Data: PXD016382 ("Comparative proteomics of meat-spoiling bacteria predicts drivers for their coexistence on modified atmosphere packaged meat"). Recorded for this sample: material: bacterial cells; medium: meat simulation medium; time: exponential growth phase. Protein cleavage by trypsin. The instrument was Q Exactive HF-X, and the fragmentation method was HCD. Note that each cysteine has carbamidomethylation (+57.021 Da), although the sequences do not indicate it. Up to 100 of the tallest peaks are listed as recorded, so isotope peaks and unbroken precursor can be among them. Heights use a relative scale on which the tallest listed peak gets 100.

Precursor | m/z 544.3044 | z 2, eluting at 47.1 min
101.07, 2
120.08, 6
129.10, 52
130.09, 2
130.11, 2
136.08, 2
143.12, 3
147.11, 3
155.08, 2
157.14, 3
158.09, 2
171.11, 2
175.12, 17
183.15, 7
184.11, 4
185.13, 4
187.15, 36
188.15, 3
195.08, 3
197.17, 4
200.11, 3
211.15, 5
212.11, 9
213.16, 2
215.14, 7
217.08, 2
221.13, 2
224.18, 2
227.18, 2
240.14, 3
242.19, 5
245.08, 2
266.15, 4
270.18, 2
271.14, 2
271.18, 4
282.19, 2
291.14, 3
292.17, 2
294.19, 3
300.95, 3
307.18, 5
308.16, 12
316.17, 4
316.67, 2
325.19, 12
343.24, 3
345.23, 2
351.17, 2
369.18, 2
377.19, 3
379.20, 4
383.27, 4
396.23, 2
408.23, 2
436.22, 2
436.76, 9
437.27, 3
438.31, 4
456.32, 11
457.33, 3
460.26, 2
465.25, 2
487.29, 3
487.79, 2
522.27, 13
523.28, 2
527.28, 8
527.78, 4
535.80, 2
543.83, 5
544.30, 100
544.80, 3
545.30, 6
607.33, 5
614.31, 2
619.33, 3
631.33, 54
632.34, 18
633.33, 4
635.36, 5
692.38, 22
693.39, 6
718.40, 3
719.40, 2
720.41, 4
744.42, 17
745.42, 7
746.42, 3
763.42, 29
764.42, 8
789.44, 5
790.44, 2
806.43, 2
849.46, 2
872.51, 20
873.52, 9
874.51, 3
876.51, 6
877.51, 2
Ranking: {"NPLAGLGGNFK": 0.99}
Theoretical neutral mass: 1086.5822 Da | Mass error: +11.1 ppm | Bonds covered: 10 of 10 | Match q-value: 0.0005 | Source protein: Signal recognition particle protein (ffh, A0A1D2K7G6) | Position in protein: 441-451 | Organism: Brochothrix thermosphacta | Observed mass: 1086.594 Da
Marked peaks: 120.08 = imm. F | 129.10 = y(1)-H2O | 130.09 = y(1)-NH3 | 130.11 = y(1)-H2O M+1 | 147.11 = y(1) | 184.11 = a(2) | 195.08 = b(2)-NH3 | 212.11 = b(2) | 282.19 = int PLA | 294.19 = y(2) | 307.18 = b(3)-H2O | 308.16 = b(3)-NH3 | 325.19 = b(3) | 379.20 = b(4)-NH3 | 396.23 = b(4) | 408.23 = y(3) | 436.22 = b(5)-NH3 | 465.25 = y(4) | 487.29 = y(10)++ | 487.79 = y(10)++ M+1 | 522.27 = y(5) | 523.28 = y(5) M+1 | 535.80 = p-NH3++ | 635.36 = y(6) | 692.38 = y(7) | 693.39 = y(7) M+1 | 763.42 = y(8) | 764.42 = y(8) M+1 | 876.51 = y(9) | 877.51 = y(9) M+1